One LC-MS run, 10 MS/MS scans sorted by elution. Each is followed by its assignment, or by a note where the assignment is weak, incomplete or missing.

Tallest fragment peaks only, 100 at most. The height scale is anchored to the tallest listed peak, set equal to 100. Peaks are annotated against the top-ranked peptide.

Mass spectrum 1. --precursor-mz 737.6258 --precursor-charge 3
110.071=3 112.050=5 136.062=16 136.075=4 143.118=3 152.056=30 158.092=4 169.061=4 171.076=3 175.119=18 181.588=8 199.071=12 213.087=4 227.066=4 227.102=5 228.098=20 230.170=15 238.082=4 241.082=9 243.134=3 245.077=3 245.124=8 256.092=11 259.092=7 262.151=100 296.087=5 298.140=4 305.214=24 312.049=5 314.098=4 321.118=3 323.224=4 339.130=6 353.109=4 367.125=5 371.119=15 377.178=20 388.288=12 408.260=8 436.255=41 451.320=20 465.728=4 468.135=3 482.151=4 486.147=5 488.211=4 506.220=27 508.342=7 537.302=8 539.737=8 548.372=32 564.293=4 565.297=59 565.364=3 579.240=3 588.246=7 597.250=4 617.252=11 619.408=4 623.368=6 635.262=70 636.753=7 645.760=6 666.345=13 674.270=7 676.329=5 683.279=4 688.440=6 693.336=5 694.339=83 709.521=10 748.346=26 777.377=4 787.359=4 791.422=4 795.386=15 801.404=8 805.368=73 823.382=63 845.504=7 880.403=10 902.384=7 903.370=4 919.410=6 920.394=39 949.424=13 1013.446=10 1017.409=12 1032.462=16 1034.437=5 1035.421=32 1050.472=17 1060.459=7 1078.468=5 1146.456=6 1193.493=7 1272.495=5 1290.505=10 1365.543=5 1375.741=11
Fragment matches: 175.119 = y1, 262.151 = y2, 377.178 = y3, 506.220 = y4, 635.262 = y5, 748.346 = y6, 805.368 = y7, 919.410 = y8, 1034.437 = y9, 436.255 = b1, 565.297 = b2, 694.339 = b3, 823.382 = b4, 880.403 = b5, 158.092 = y1-NH3, 245.124 = y2-NH3, 488.211 = y4-H2O, 617.252 = y5-H2O, 787.359 = y7-H2O, 902.384 = y8-NH3, 1017.409 = y9-NH3, 1146.456 = y10-NH3, 676.329 = b3-H2O, 949.424 = b6-H3PO4, 1078.468 = b7-H3PO4, 1193.493 = b8-H3PO4, 408.260 = a1, 537.302 = a2, 666.345 = a3, 795.386 = a4, 227.066 = int(ED-H2O), 241.082 = int(EE-H2O), 243.134 = int(LE), 245.077 = int(ED), 259.092 = int(EE), 305.214 = whole tag
Candidates:
  (+304.21)-MEEEGS(+79.97)EDNGLEEDSR as its M+1 isotope (confidence 90%)

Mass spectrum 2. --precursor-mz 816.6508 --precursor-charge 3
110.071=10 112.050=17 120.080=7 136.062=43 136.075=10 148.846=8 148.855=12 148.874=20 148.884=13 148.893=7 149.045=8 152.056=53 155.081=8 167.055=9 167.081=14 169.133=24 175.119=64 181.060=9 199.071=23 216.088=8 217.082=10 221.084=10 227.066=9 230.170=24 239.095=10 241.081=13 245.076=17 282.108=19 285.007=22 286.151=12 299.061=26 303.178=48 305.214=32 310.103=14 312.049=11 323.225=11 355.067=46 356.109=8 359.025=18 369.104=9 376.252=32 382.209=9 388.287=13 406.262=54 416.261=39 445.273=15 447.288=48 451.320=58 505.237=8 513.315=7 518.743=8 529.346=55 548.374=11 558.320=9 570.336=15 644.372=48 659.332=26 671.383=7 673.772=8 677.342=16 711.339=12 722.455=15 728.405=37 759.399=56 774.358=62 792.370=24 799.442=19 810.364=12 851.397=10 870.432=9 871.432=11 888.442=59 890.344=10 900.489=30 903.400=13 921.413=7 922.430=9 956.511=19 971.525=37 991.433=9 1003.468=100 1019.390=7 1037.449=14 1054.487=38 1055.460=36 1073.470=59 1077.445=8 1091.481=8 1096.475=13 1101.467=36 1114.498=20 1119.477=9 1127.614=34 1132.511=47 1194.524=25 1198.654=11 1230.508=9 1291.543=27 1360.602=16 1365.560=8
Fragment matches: 175.119 = y1, 303.178 = y2, 416.261 = y3, 529.346 = y4, 644.372 = y5, 759.399 = y6, 888.442 = y7, 1003.468 = y8, 1132.511 = y9, 406.262 = b1, 890.344 = b5, 1019.390 = b6, 286.151 = y2-NH3, 870.432 = y7-H2O, 1114.498 = y9-H2O, 677.342 = b4-H3PO4, 792.370 = b5-H3PO4, 921.413 = b6-H3PO4, 305.214 = whole tag, 871.432 = y7-H2O 13C
Candidates:
  (+304.21)-TSS(+79.97)DDES(+79.97)EEDEDDLLQR as its M+1 isotope (confidence 60%)
  (+304.21)-TS(+79.97)SDDES(+79.97)EEDEDDLLQR as its M+1 isotope (confidence 40%)
These differ only in where the modification sits.
Taxon: Mus musculus

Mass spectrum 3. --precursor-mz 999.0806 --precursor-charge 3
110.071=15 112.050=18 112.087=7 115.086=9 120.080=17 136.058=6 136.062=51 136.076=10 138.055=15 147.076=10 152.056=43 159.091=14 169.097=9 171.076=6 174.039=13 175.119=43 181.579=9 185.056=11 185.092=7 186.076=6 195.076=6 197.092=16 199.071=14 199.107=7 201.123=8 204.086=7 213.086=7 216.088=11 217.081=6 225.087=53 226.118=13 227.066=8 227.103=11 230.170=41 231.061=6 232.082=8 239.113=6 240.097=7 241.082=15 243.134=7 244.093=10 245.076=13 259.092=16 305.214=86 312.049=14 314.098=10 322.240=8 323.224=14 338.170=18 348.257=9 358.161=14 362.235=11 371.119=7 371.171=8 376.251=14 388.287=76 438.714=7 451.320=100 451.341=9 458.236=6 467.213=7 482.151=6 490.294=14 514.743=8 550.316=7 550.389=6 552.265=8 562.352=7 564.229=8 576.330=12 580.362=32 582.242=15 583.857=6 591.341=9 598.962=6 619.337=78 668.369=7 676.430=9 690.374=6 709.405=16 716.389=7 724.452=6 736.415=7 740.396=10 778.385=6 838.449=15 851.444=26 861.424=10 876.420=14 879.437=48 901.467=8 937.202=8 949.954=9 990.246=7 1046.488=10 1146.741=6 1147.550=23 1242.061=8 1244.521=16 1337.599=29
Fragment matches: 451.320 = y1, 580.362 = y2, 740.396 = y3, 1244.521 = y7, 376.251 = b1, 490.294 = b2, 619.337 = b3, 716.389 = b4, 876.420 = b5, 562.352 = y2-H2O, 1046.488 = b7-H3PO4, 348.257 = a1, 591.341 = a3, 120.080 = imm(F), 305.214 = whole tag
Candidates:
  (+304.21)-ANEPC(+57.02)TS(+79.97)FAEC(+57.02)VC(+57.02)DDNC(+57.02)EK(+304.21) as its M+1 isotope (confidence 50%)
  (+304.21)-ANEPC(+57.02)T(+79.97)SFAEC(+57.02)VC(+57.02)DDNC(+57.02)EK(+304.21) as its M+1 isotope (confidence 45%)
These differ only in where the modification sits.
Taxon: Mus musculus

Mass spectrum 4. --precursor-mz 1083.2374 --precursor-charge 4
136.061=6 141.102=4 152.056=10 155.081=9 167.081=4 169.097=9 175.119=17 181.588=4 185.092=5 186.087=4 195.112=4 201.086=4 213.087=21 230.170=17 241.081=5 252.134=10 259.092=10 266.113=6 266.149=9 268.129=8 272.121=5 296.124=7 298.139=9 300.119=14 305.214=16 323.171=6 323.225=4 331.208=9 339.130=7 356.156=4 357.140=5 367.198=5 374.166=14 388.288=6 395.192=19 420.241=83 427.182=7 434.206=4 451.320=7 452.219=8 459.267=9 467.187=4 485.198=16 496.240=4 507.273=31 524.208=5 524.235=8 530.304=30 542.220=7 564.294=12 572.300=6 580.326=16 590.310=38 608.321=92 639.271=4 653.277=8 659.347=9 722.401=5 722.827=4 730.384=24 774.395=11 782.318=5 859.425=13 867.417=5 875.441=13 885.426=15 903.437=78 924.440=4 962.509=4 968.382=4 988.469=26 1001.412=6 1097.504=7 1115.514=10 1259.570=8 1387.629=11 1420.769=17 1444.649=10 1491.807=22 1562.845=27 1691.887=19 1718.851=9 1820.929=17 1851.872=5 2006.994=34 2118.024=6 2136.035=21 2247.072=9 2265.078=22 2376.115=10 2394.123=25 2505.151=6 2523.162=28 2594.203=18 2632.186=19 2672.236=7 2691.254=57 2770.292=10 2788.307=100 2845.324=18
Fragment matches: 175.119 = y1, 331.208 = y3, 459.267 = y4, 530.304 = y5, 659.347 = y6, 730.384 = y7, 859.425 = y8, 988.469 = y9, 1420.769 = y10, 1491.807 = y11, 1562.845 = y12, 1691.887 = y13, 1820.929 = y14, 2006.994 = y16, 2136.035 = y17, 2265.078 = y18, 2394.123 = y19, 2523.162 = y20, 2594.203 = y21, 2691.254 = y22, 2788.307 = y23, 2845.324 = y24, 420.241 = b1, 1001.412 = b6, 2118.024 = y17-H2O, 2247.072 = y18-H2O, 2376.115 = y19-H2O, 2505.151 = y20-H2O, 2770.292 = y23-H2O, 590.310 = b3-H3PO4, 774.395 = b5-H3PO4, 903.437 = b6-H3PO4, 1115.514 = b8-H3PO4, 1259.570 = b10-H3PO4, 1387.629 = b11-H3PO4, 1444.649 = b12-H3PO4, 141.102 = int(PA-CO), 155.081 = int(GP), 167.081 = int(PS-H2O), 169.097 = int(PA), 185.092 = int(PS), 186.087 = int(GQ), 195.112 = int(PP), 201.086 = int(AE), 213.087 = int(PD), 241.081 = int(EE-H2O), 252.134 = int(GPP), 259.092 = int(EE), 266.149 = int(PPA), 298.139 = int(PAE), 300.119 = int(PDS), 323.171 = int(GPPA), 357.140 = int(PDSG), 395.192 = int(PPAE), 427.182 = int(PAEE), 485.198 = int(PDSGQ), 524.235 = int(PPAEE), 542.220 = int(PDSGQG), 653.277 = int(PPAEEE), 305.214 = whole tag
Candidates:
  (+304.21)-N(+0.98)S(+79.97)TPSEPDSGQGPPAEEEEGEEEAAK(+304.21)EEAEAQGVR (confidence 90%)
Taxon: Mus musculus

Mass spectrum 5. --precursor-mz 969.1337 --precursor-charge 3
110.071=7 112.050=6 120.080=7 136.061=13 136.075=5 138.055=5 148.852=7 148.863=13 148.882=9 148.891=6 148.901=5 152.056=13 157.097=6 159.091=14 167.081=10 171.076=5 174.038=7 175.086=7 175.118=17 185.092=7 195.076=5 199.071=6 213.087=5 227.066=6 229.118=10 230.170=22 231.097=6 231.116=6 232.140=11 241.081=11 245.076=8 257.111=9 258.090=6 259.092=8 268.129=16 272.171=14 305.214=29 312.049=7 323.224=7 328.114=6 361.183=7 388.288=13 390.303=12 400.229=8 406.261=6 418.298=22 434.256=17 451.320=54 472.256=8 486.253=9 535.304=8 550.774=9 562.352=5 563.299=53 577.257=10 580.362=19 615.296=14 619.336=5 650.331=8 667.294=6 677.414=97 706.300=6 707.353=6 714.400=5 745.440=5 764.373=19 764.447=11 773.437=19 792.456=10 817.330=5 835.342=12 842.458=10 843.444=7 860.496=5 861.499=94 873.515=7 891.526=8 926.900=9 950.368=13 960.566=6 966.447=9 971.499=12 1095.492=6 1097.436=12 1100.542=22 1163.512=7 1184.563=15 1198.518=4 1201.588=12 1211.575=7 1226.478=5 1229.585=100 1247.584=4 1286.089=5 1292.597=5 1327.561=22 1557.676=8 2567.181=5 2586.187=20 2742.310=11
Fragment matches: 451.320 = y1, 580.362 = y2, 677.414 = y3, 764.447 = y4, 861.499 = y5, 960.566 = y6, 434.256 = b1, 563.299 = b2, 773.437 = b4, 1198.518 = b7, 1327.561 = b8, 562.352 = y2-H2O, 842.458 = b5-H3PO4, 971.499 = b6-H3PO4, 1100.542 = b7-H3PO4, 1229.585 = b8-H3PO4, 406.261 = a1, 535.304 = a2, 745.440 = a4, 157.097 = int(PS-CO), 167.081 = int(PS-H2O), 185.092 = int(PS), 231.097 = int(EE-CO), 241.081 = int(EE-H2O), 258.090 = int(PC(+57.02)), 259.092 = int(EE), 305.214 = whole tag
Candidates:
  (+304.21)-EEPLS(+79.97)EEEPC(+57.02)TSTAVPSPEK(+304.21) as its M+1 isotope (confidence 99%)
Taxon: Mus musculus

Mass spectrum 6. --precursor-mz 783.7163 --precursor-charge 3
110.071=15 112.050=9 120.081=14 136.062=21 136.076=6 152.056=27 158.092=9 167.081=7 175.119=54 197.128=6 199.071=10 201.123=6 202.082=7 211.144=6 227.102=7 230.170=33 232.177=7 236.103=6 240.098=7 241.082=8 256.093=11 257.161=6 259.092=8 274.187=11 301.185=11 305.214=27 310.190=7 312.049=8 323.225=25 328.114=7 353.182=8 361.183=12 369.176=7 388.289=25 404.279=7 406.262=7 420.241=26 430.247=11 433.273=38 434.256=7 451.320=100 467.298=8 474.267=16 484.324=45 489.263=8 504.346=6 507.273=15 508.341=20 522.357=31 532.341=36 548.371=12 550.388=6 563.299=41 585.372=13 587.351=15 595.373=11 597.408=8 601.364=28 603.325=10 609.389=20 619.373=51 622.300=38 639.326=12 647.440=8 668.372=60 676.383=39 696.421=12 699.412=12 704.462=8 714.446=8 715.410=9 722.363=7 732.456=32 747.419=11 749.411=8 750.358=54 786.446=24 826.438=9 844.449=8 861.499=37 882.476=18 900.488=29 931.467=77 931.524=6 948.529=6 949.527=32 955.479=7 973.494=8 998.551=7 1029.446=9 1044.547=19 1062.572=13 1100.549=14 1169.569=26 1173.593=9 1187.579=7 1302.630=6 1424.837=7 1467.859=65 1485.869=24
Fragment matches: 175.119 = y1, 274.187 = y2, 484.324 = y4, 585.372 = y5, 699.412 = y6, 786.446 = y7, 900.488 = y8, 433.273 = b1, 532.341 = b2, 619.373 = b3, 732.456 = b4, 861.499 = b5, 948.529 = b6, 1062.572 = b7, 158.092 = y1-NH3, 257.161 = y2-NH3, 467.298 = y4-NH3, 882.476 = y8-H2O, 1100.549 = y10-H3PO4, 1187.579 = y11-H3PO4, 601.364 = b3-H2O, 714.446 = b4-H2O, 504.346 = a2, 704.462 = a4, 305.214 = whole tag, 949.527 = b6 13C
Candidates:
  (+304.21)-QVSLESNSS(+79.97)MNSNTPLVR as its M+2 isotope (confidence 95%)
Taxon: Mus musculus

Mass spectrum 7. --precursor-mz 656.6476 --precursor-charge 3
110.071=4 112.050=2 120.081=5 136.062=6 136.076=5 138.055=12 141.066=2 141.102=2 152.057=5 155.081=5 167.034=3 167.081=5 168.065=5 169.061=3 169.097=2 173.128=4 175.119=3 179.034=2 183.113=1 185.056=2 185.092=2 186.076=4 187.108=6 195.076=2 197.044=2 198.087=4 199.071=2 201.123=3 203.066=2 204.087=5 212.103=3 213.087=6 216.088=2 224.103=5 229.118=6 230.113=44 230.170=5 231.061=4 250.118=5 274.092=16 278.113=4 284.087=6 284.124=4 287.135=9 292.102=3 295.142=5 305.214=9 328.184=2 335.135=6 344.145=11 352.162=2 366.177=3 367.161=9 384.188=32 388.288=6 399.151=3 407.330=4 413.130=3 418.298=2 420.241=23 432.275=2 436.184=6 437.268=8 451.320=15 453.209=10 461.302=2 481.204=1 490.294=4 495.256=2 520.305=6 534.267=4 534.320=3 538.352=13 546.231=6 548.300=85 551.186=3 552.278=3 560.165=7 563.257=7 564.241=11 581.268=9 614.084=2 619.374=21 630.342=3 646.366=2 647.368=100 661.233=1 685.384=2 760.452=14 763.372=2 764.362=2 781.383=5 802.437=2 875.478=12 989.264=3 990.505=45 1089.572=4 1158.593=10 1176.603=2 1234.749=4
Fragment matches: 230.113 = y2, 287.135 = y3, 384.188 = y4, 551.186 = y5, 420.241 = b1, 548.300 = b2, 647.368 = b3, 760.452 = b4, 875.478 = b5, 990.505 = b6, 1089.572 = b7, 1176.603 = b8, 212.103 = y2-H2O, 213.087 = y2-NH3, 366.177 = y4-H2O, 367.161 = y4-NH3, 453.209 = y5-H3PO4, 581.268 = y6-H3PO4, 661.233 = y6-H2O, 781.383 = y8-H3PO4, 630.342 = b3-NH3, 1158.593 = b8-H2O, 520.305 = a2, 619.374 = a3, 155.081 = int(PG), 169.097 = int(VS-H2O), 173.128 = int(SI-CO), 183.113 = int(SI-H2O), 187.108 = int(VS), 201.123 = int(SI), 203.066 = int(DD-CO), 229.118 = int(LD), 231.061 = int(DD), 328.184 = int(VLD), 344.145 = int(LDD), 305.214 = whole tag
Candidates:
  (+304.21)-DQVLDDVSIQS(+79.97)PGPN (confidence 99%)
Taxon: Mus musculus

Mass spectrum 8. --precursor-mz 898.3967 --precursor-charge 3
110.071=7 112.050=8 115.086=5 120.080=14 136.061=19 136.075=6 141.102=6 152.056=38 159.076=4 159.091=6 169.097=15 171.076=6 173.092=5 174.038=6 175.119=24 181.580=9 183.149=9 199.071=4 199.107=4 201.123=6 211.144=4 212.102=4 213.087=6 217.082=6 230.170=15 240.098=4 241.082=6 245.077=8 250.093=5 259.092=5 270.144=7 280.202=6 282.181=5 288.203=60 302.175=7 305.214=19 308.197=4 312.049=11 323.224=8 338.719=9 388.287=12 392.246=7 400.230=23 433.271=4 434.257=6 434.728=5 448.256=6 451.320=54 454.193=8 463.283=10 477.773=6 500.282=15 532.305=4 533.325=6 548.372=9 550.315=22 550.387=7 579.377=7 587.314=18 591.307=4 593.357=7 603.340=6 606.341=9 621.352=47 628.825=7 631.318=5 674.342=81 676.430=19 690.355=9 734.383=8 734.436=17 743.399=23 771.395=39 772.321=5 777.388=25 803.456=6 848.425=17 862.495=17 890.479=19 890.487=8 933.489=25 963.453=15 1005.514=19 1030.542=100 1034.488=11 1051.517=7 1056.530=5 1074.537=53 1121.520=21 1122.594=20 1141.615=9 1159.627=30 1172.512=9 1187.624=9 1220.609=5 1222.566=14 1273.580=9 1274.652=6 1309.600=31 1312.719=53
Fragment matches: 175.119 = y1, 288.203 = y2, 500.282 = y4, 587.314 = y5, 734.383 = y6, 848.425 = y7, 963.453 = y8, 1034.488 = y9, 1121.520 = y10, 1222.566 = y11, 1309.600 = y12, 392.246 = b1, 463.283 = b2, 550.315 = b3, 621.352 = b4, 734.436 = b5, 532.305 = b3-H2O, 603.340 = b4-H2O, 803.456 = b6-H3PO4, 890.487 = b7-H3PO4, 1005.514 = b8-H3PO4, 1172.512 = b9-H3PO4, 593.357 = a4, 120.080 = imm(F), 305.214 = whole tag
Candidates:
  (+304.21)-SASAIS(+79.97)SDS(+79.97)ISTSADNFSPDLR as its M+1 isotope (confidence 65%)
  (+304.21)-SASAISS(+79.97)DS(+79.97)ISTSADNFSPDLR as its M+1 isotope (confidence 30%)
These differ only in where the modification sits.
Taxon: Mus musculus

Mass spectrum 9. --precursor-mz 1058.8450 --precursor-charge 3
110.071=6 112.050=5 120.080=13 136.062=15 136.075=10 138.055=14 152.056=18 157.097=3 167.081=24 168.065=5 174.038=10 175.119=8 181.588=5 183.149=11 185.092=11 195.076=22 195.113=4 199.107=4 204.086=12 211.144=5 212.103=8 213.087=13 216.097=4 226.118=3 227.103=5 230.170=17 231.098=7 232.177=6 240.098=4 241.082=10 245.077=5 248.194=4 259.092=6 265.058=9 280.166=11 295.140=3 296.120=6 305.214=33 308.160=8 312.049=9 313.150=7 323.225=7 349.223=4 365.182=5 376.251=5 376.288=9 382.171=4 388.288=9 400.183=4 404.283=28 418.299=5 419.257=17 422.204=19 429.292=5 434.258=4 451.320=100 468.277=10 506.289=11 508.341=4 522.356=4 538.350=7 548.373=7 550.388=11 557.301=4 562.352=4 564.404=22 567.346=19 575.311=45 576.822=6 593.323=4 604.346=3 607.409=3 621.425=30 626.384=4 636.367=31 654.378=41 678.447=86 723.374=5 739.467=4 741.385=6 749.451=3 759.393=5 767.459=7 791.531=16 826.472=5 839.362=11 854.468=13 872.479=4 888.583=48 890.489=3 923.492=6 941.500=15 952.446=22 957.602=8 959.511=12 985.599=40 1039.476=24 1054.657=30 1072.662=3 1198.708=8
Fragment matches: 451.320 = y1, 564.404 = y2, 621.425 = y3, 678.447 = y4, 791.531 = y5, 888.583 = y6, 576.822 = y8^2, 419.257 = b1, 506.289 = b2, 957.602 = y7-H3PO4, 1054.657 = y8-H3PO4, 1198.708 = y10-H3PO4, 575.311 = b3-H3PO4, 759.393 = b5-H3PO4, 839.362 = b5-H2O, 872.479 = b6-H3PO4, 952.446 = b6-H2O, 959.511 = b7-H3PO4, 1039.476 = b7-H2O, 157.097 = int(PS-CO), 167.081 = int(PS-H2O), 183.149 = int(PL-CO), 185.092 = int(PS), 211.144 = int(PL), 212.103 = int(PN), 216.097 = int(NT), 265.058 = int(S(+79.97)P), 295.140 = int(PNT-H2O), 313.150 = int(PNT), 400.183 = int(SPNT), 120.080 = imm(F), 305.214 = whole tag
Candidates:
  (+304.21)-NSS(+79.97)PSISPNTSFASDGSPS(+79.97)PLGGIK(+304.21) as its M+2 isotope (confidence 75%)
  (+304.21)-NSSPSIS(+79.97)PNTSFASDGSPS(+79.97)PLGGIK(+304.21) as its M+2 isotope (confidence 10%)
  (+304.21)-NSSPS(+79.97)ISPNTSFASDGSPS(+79.97)PLGGIK(+304.21) as its M+2 isotope (confidence 5%)
These differ only in where the modification sits.
Taxon: Mus musculus

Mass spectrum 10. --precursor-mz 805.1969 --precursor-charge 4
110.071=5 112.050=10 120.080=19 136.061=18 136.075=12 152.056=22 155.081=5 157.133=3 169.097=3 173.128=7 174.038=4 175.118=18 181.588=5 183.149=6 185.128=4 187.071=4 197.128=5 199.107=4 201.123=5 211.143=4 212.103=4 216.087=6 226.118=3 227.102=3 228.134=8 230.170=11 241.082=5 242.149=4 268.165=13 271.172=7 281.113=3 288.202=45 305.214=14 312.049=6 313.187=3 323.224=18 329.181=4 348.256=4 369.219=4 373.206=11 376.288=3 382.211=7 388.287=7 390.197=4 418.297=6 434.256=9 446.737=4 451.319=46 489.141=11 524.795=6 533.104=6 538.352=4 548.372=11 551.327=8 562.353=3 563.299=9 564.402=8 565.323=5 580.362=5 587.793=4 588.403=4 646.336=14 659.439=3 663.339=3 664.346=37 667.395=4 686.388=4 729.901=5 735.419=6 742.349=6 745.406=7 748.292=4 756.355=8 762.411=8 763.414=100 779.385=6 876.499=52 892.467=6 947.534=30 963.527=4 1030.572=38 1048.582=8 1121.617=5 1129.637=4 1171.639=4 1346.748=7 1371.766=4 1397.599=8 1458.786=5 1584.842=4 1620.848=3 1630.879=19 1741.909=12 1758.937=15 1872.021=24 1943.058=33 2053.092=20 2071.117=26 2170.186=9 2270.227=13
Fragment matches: none
Candidates: none found

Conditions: Organism of origin: Mus musculus. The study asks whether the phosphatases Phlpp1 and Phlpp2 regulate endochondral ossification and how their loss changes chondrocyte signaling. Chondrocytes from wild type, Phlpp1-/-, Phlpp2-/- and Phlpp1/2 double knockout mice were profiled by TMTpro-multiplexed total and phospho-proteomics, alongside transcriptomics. Experimental condition: material: chondrocytes; extract: phosphopeptide enriched (Fe-NTA); fraction: 06. Enzyme used for proteolysis: trypsin. Instrument used: Orbitrap Fusion Lumos.